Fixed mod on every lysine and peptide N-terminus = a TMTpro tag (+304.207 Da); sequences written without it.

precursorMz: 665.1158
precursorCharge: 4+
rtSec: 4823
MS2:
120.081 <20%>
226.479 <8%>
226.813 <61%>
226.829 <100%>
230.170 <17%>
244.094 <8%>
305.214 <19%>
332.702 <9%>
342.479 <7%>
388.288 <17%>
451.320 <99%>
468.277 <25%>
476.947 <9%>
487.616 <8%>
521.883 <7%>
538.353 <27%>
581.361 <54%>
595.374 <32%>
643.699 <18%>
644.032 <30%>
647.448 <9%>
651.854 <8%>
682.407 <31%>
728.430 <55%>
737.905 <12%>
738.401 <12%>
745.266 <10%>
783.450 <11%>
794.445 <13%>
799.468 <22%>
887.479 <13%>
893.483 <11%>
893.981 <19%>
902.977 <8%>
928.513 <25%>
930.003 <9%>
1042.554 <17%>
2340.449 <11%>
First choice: YLFAENPVVHLDTATSGSK
How sure: 99%
Modifications: only the fixed ones
Calculated mass: 2656.4358 Da
Error: -0.6 ppm
Intensity explained: 62%
Matched peaks:
451.320 → y1
538.353 → y2
595.374 → y3
682.407 → y4
783.450 → y5
930.003 → y15 2+
468.277 → b1
581.361 → b2
728.430 → b3
799.468 → b4
928.513 → b5
1042.554 → b6
737.905 → b10 2+
794.445 → b11 2+
332.702 → y4-H2O 2+
651.854 → y10-H2O 2+
893.483 → b13-H2O 2+
893.981 → b13-NH3 2+
244.094 → internal-EN
120.081 → imm(F)
305.214 → cleaved tag
738.401 → b10 2+ M+1

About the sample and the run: The digest was prepared with trypsin. What were the spectra measured on? Orbitrap Fusion Lumos.